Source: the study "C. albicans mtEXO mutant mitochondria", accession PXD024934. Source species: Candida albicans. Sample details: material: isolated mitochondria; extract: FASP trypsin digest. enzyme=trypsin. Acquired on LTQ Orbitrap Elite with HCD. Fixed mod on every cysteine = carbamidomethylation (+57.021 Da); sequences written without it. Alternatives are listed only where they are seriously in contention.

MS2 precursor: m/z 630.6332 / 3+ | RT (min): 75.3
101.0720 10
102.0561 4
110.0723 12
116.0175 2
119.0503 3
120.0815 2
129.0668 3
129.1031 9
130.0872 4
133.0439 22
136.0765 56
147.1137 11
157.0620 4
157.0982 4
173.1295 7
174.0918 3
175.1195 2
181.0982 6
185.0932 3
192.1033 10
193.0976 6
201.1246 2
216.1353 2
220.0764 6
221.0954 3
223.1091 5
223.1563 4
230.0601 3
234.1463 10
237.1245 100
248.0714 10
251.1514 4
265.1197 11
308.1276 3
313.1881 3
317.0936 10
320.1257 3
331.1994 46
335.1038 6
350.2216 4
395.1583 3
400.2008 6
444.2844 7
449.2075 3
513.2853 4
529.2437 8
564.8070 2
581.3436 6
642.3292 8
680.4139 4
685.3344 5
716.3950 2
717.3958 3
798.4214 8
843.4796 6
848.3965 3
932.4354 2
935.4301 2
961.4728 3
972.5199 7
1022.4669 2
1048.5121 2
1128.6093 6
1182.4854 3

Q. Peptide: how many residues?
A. Its length is 16 residues.

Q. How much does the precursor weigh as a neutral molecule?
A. Mass (neutral) 1888.878 Da, computed as (m/z − 1.00728) × 3.

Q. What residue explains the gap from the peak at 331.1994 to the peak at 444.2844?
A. With a residue mass of 113.0841, leucine or isoleucine (L/I) matches the gap of 113.0850.

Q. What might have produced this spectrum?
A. TYCSSYGVEYVHIPSK (99%)

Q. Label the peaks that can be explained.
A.
imm E 102.0561
imm H 110.0723
y1-H2O 129.1031
y1-NH3 130.0872
imm C(cam) 133.0439
imm Y 136.0765
y1 147.1137
y3-H2O²⁺ 157.0982
internal-PS 185.0932
internal-YG-CO 193.0976
y2-H2O 216.1353
internal-CS-CO 220.0764
internal-YG 221.0954
internal-HI-CO 223.1563
internal-CS-H2O 230.0601
y2 234.1463
a2 237.1245
internal-CS 248.0714
internal-HI 251.1514
b2 265.1197
internal-SYG 308.1276
y3-H2O 313.1881
internal-CSS-H2O 317.0936
y3 331.1994
internal-CSS 335.1038
internal-VHI 350.2216
internal-SSYG 395.1583
internal-YVH 400.2008
y4 444.2844
internal-YGVE 449.2075
internal-YVHI 513.2853
internal-EYVH 529.2437
y10²⁺ 564.8070
y5 581.3436
y6 680.4139
y7 843.4796
y8 972.5199
y10 1128.6093

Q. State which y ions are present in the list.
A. y1, y2, y3, y4, y5, y6, y7, y8 and y10.

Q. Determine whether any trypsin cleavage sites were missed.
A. There are none.

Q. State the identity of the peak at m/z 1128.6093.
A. It is y10 at m/z 1128.6093: the last 10 residues (GVEYVHIPSK), charge 1+.

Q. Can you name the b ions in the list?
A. b2.